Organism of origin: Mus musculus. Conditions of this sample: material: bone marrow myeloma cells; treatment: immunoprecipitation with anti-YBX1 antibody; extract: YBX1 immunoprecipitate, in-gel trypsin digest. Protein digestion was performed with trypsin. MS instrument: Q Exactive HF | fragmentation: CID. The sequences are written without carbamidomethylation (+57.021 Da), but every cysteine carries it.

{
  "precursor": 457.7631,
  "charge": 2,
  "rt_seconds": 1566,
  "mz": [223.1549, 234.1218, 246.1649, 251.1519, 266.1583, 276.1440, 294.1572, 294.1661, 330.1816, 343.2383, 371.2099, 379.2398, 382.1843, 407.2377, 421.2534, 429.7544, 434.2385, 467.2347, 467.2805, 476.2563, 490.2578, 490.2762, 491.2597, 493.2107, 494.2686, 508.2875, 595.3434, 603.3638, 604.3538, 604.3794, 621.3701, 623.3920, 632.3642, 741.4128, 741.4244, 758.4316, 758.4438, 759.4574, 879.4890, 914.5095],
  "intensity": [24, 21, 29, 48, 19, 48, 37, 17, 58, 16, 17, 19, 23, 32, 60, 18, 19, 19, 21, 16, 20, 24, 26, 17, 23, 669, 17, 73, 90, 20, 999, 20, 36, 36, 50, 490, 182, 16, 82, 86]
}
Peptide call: GVHLSFVR
Estimated probability: 99%
Competing matches: -
Mods: none
Elemental formula: C42H67N13O10
Monoisotopic mass: 913.5134 Da
Bond coverage: 4 of 7
Protein's organism: Mus musculus
Observed mass: 913.512 Da
Peak assignments: {"223.15": "int. HL-CO", "251.15": "int. HL", "266.16": "a_3", "276.14": "b_3-H2O", "294.16": "b_3", "371.21": "y_6-NH3++", "407.24": "b_4", "421.25": "y_3", "476.26": "b_5-H2O", "490.28": "y_4-H2O", "491.26": "y_4-NH3", "494.27": "b_5", "508.29": "y_4", "603.36": "y_5-H2O", "604.35": "y_5-NH3", "621.37": "y_5", "741.41": "y_6-NH3", "758.43": "y_6"}